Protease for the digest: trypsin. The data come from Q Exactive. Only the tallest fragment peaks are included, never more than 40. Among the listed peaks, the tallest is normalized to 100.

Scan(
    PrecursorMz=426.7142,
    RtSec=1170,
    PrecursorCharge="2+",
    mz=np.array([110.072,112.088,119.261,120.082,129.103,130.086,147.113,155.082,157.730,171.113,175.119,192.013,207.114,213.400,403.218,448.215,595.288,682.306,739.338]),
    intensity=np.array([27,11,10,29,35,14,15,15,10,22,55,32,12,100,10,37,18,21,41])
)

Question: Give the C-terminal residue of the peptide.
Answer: R = arginine.

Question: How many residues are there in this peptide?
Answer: It has 8 residues.

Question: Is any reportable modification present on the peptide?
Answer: The answer is no.

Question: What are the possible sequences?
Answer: LGSFGTDR [confident]

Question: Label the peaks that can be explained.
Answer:
175.119,y1
739.338,y7
448.215,y4
120.082,immonium F
171.113,b2
682.306,y6
595.288,y5
112.088,immonium R-NH3

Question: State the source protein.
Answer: Putative amidase AmiA2 (amiA2, P9WQ99), residues 406 to 413.

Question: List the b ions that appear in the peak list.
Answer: b2.

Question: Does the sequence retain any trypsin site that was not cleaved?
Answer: Zero missed sites.

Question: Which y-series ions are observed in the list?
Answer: y1, y4, y5, y6 and y7.